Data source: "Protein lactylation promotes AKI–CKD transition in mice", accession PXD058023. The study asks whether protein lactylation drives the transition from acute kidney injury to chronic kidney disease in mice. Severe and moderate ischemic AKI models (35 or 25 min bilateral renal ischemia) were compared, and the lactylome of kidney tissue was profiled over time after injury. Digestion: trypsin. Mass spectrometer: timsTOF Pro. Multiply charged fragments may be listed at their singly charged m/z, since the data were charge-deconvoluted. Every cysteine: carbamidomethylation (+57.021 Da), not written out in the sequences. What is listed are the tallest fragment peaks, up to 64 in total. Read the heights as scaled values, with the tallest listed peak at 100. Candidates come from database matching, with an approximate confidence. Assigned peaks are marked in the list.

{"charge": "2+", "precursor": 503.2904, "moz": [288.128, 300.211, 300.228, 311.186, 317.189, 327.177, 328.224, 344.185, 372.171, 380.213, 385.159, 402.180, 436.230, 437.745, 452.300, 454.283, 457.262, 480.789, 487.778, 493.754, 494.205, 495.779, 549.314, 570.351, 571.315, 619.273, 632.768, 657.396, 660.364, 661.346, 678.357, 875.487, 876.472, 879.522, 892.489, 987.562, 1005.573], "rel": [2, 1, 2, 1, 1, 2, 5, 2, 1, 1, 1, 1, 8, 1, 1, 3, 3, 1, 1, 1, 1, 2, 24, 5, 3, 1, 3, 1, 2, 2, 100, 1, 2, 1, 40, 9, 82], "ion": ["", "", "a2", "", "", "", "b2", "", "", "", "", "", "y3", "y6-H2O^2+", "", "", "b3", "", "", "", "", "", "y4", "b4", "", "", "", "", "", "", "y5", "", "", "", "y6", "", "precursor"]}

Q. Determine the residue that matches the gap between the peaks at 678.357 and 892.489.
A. Measured gap 214.132 versus residue mass 214.132: a match to lysine (K) with hydroxyisobutyrylation.

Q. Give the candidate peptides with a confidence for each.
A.
  LK(hib)EINFR - good